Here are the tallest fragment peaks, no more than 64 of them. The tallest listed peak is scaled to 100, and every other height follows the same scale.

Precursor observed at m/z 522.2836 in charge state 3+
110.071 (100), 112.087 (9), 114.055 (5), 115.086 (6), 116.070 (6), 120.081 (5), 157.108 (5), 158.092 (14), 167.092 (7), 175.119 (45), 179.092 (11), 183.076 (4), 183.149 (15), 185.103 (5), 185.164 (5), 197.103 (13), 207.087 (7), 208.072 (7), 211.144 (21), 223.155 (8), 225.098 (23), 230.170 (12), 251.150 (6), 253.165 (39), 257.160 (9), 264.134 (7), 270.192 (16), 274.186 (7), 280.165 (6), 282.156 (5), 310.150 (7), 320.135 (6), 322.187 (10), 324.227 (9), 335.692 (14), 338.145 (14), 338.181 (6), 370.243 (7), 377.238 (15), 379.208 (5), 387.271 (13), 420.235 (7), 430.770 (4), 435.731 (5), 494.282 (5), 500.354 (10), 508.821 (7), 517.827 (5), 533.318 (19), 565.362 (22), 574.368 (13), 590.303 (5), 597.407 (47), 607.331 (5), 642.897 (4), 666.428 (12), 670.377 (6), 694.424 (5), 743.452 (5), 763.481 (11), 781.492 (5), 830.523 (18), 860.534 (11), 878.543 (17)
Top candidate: [Acetyl]-ASHLRPPS[Phospho]PLLVR
Reliability: near certain
PTMs: acetylation on the N-terminus and phosphorylation on S8 | Elemental formula: C67H114N21O20P | Protein's organism: Homo sapiens | Observed mass: 1563.829 Da | Residues whose order the peaks leave open: S2-H3, L4-R5, P6-S8
Marked peaks:
175.12,y1
274.19,y2
387.27,y3
500.35,y4
597.41,y5
114.06,b1
338.15,b3
607.33,b5
157.11,y1-H2O
158.09,y1-NH3
257.16,y2-NH3
370.24,y3-NH3
666.43,y6-H3PO4
763.48,y7-H3PO4
860.53,y8-H3PO4
430.77,y8-H3PO4(2+)
508.82,y9-H3PO4(2+)
565.36,y10-H3PO4(2+)
183.08,b2-H2O
320.14,b3-H2O
590.30,b5-NH3
435.73,b8-H3PO4(2+)
310.15,a3
183.15,PL-CO internal
197.10,SH-CO internal
207.09,SH-H2O internal
211.14,PL internal
223.16,HL-CO internal
225.10,SH internal
251.15,HL internal
270.19,LR internal
324.23,PLL internal
338.18,SHL internal
494.28,SHLR internal
110.07,Imm-H
112.09,Imm-R-NH3

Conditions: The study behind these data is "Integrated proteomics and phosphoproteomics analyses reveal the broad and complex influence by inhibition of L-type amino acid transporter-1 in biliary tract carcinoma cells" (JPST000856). Material from Homo sapiens was analysed. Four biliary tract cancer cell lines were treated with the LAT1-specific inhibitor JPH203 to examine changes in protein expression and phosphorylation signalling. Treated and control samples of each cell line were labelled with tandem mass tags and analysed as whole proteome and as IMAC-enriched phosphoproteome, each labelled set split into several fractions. Protease used: trypsin. Mass spectrometer: Q Exactive.